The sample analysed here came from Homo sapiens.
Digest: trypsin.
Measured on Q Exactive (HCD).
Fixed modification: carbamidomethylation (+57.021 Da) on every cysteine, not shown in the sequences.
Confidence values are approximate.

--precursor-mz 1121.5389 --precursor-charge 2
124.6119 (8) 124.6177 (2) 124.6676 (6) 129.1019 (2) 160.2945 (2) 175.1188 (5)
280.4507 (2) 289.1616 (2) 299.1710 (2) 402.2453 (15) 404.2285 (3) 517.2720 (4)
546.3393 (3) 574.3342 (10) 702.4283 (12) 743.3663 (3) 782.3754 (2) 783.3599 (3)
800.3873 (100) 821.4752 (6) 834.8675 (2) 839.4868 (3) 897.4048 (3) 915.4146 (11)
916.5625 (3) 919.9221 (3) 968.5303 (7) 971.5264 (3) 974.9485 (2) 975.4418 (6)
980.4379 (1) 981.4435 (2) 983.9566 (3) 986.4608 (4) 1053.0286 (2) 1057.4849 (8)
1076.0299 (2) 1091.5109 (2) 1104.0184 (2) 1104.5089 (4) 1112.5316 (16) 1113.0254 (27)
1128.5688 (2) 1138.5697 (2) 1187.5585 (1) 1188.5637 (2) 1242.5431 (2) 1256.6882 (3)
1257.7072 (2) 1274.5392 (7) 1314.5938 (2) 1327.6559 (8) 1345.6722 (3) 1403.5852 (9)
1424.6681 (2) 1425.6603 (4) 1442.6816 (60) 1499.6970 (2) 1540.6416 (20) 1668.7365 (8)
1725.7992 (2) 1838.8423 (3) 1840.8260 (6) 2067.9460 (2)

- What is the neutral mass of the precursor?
  Taking the proton mass 1.00728 off the m/z and then multiplying by 2 gives 2241.063 Da.

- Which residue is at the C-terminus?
  Arginine (R).

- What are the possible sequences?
  KFQGIKHECQAN[+0.9840]GPEDLNR
Reliability: 99%

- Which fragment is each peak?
  800.3873  y7
1442.6816  b12
1113.0254  precursor-17^2
1540.6416  y13
1112.5316  precursor-18^2
402.2453  y3
702.4283  b6
915.4146  y8
574.3342  b5
1403.5852  y12
1327.6559  b11
1668.7365  y14
1057.4849  y18^2
1274.5392  y11
968.5303  b8
821.4752  b7-18
975.4418  y17-17^2
1840.8260  b16
175.1188  y1
986.4608  y9
517.2720  y4
1425.6603  b12-17
743.3663  y6
839.4868  b7
919.9221  y16^2
546.3393  a5
897.4048  y8-18
1838.8423  y16
404.2285  b3
983.9566  y17^2
783.3599  y7-17
1424.6681  b12-18
299.1710  internal QGI
834.8675  y14^2
1499.6970  b13
974.9485  y17-18^2
1725.7992  b15
289.1616  y2
2067.9460  b18
1128.5688  b9
782.3754  y7-18

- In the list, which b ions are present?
  b3, b5, b6, b7, b8, b9, b11, b12, b13, b15, b16 and b18.

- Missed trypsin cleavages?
  Count: 2. Location: after K1 and K6.

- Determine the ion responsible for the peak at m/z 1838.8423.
  m/z 1838.8423: y16, the last 16 residues (GIKHECQANGPEDLNR), charge 1+.